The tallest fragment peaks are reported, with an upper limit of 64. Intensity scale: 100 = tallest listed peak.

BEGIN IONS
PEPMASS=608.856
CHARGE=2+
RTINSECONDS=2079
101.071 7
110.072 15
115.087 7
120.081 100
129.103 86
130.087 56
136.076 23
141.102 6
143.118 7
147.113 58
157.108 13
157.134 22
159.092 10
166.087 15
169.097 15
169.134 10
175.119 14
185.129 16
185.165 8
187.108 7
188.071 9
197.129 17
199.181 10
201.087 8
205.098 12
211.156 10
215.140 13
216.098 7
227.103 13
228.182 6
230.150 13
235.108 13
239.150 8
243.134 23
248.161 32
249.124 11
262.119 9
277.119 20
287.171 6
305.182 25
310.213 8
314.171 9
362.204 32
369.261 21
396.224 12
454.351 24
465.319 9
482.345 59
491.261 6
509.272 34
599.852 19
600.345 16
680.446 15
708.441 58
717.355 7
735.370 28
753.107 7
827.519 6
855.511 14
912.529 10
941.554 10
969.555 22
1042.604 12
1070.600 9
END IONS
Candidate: RVLLPEFGGTK
Certainty: 99%
PTMs: none | Theoretical neutral mass: 1215.6976 Da | Bonds covered: 7 of 10 | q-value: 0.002 | Source protein: 10 kDa heat shock protein, mitochondrial (BOX15_Mlig009160g1, A0A267GPG5) | Position in protein: 78-88 | Taxon: Macrostomum lignano | Precursor neutral mass: 1215.697 Da
Annotated peaks: {"y1": 147.113, "y2": 248.161, "y3": 305.182, "y4": 362.204, "y5": 509.272, "y7": 735.370, "b3": 369.261, "b4": 482.345, "b6": 708.441, "b7": 855.511, "b8": 912.529, "b9": 969.555, "b10": 1070.600, "y1-H2O": 129.103, "y1-NH3": 130.087, "y2-H2O": 230.150, "y3-H2O": 287.171, "y5-H2O": 491.261, "y7-H2O": 717.355, "b2-NH3": 239.150, "b4-NH3": 465.319, "a2": 228.182, "a4": 454.351, "a6": 680.446, "a7": 827.519, "a9": 941.554, "a10": 1042.604, "prec-H2O 2+": 599.852, "prec-NH3 2+": 600.345, "int. FG": 205.098, "int. GGT": 216.098, "int. PE": 227.103, "int. EF-CO": 249.124, "int. FGG": 262.119, "int. EF": 277.119, "imm(F)": 120.081}

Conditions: The sample was taken from Macrostomum lignano. Conditions of this sample: strain: DV1. The proteins underwent trypsin digestion. Run on Q Exactive, fragmented with HCD.